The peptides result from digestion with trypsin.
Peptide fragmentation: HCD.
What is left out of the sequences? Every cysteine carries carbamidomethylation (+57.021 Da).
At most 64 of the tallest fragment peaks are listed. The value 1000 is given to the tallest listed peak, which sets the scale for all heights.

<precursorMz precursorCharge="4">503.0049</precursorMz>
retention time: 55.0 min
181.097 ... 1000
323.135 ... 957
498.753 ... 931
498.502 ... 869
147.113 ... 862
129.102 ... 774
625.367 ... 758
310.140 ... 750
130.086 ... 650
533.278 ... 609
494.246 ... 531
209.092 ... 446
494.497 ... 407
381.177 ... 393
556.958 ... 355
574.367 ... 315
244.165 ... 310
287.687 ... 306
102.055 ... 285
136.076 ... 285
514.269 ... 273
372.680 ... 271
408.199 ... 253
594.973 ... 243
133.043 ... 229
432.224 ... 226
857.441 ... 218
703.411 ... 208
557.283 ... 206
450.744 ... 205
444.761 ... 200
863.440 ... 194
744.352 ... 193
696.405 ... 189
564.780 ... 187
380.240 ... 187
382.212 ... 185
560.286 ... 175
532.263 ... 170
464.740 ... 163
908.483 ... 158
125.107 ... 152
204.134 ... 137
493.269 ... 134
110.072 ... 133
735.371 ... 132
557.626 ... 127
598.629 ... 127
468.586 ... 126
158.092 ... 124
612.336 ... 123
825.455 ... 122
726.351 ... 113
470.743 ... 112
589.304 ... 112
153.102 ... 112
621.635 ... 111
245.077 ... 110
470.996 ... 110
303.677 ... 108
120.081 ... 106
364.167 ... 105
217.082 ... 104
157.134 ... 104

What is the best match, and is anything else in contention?
EPNAGHRAIAECETRLGK
Estimated confidence: near certain, 99%

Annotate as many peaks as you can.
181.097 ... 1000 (?)
323.135 ... 957 (b3-H2O)
498.753 ... 931 (parent-NH3⁴⁺)
498.502 ... 869 (parent-H2O⁴⁺)
147.113 ... 862 (y1)
129.102 ... 774 (y1-H2O)
625.367 ... 758 (?)
310.140 ... 750 (?)
130.086 ... 650 (y1-NH3)
533.278 ... 609 (y14³⁺)
494.246 ... 531 (?)
209.092 ... 446 (b2-H2O)
494.497 ... 407 (?)
381.177 ... 393 (?)
556.958 ... 355 (y15³⁺)
574.367 ... 315 (y5)
244.165 ... 310 (?)
287.687 ... 306 (y5²⁺)
102.055 ... 285 (a1)
136.076 ... 285 (?)
514.269 ... 273 (y13³⁺)
372.680 ... 271 (b7-H2O²⁺)
408.199 ... 253 (b8-H2O²⁺)
594.973 ... 243 (y16³⁺)
133.043 ... 229 (Imm-C(cam))
432.224 ... 226 (y7²⁺)
857.441 ... 218 (?)
703.411 ... 208 (y6)
557.283 ... 206 (?)
450.744 ... 205 (?)
444.761 ... 200 (?)
863.440 ... 194 (y7)
744.352 ... 193 (b7-H2O)
696.405 ... 189 (?)
564.780 ... 187 (b11-H2O²⁺)
380.240 ... 187 (?)
382.212 ... 185 (?)
560.286 ... 175 (?)
532.263 ... 170 (y9²⁺)
464.740 ... 163 (b9-H2O²⁺)
908.483 ... 158 (?)
125.107 ... 152 (?)
204.134 ... 137 (y2)
493.269 ... 134 (?)
110.072 ... 133 (Imm-H)
735.371 ... 132 (?)
557.626 ... 127 (?)
598.629 ... 127 (?)
468.586 ... 126 (y12³⁺)
158.092 ... 124 (?)
612.336 ... 123 (?)
825.455 ... 122 (?)
726.351 ... 113 (?)
470.743 ... 112 (y17⁴⁺)
589.304 ... 112 (?)
153.102 ... 112 (?)
621.635 ... 111 (b17³⁺)
245.077 ... 110 (?)
470.996 ... 110 (y17⁴⁺ 13C)
303.677 ... 108 (?)
120.081 ... 106 (?)
364.167 ... 105 (?)
217.082 ... 104 (?)
157.134 ... 104 (?)